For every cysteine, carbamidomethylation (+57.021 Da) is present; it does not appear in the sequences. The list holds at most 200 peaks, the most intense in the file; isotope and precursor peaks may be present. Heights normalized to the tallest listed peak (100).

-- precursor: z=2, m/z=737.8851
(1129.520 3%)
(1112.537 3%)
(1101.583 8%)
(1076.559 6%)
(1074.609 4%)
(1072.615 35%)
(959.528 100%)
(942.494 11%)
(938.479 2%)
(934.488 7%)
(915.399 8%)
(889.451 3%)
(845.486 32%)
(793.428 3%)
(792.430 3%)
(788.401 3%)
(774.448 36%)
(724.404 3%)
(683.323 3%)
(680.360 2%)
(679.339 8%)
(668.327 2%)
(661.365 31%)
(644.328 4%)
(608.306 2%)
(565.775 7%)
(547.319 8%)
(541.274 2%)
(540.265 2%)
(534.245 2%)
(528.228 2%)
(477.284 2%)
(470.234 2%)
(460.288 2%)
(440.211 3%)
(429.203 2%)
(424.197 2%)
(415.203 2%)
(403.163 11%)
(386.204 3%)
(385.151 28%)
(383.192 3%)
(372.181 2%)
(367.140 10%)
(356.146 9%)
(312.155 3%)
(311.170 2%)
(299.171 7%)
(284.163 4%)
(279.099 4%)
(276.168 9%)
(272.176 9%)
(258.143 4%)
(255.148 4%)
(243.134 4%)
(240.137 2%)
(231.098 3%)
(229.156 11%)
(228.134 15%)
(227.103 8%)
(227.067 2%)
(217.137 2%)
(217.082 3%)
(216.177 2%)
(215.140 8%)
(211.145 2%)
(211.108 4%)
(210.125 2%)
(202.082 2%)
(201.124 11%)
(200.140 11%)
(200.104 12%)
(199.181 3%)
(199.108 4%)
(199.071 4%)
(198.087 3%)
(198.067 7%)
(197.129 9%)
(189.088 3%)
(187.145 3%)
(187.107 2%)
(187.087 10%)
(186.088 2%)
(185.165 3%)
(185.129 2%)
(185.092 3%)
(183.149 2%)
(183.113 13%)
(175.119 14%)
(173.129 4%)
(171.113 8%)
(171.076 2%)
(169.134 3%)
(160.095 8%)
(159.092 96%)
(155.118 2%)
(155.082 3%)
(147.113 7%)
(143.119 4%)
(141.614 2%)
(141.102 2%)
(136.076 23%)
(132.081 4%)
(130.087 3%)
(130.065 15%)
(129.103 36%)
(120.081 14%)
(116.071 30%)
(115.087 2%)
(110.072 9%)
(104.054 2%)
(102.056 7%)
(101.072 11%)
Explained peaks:
a1 102.056
immonium W 159.092
immonium W M+1 160.095
y1 175.119
int(AL) 185.129
int(NA) 186.088
int(IT-28) 187.145
a2 189.088
int(IT-18) 197.129
int(IN-28) 200.140
int(NS) 202.082
int(IT) 215.140
b2 217.082
int(IN) 228.134
y2 276.168
int(INA) 299.171
b3-18 385.151
int(ALNS) 386.204
b3 403.163
y4 460.288
y5 547.319
y6 661.365
b6-18 683.323
y7 774.448
y8 845.486
y9-17 942.494
y9 959.528
y10 1072.615
Leading candidate: ESWINALNSAITR
How sure: 99%
Molecular formula: C64H103N19O21
Explained intensity: 52%
Cleavages seen: 10 of 12
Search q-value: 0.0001

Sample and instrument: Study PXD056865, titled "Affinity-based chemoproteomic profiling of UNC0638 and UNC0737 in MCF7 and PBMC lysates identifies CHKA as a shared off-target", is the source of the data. The material is from Homo sapiens. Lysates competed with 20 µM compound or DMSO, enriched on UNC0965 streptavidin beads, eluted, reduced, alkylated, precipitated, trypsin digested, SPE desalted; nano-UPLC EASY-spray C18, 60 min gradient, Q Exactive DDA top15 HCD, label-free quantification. Experimental condition: strain: MCF7; material: whole cell lysate; extract: affinity pull-down on immobilised UNC0965 (biotinylated UNC0638). Enzymatic digestion was performed using trypsin. Measured on Q Exactive. Fragment peaks have been charge-reduced to 1+ wherever their charge could be determined.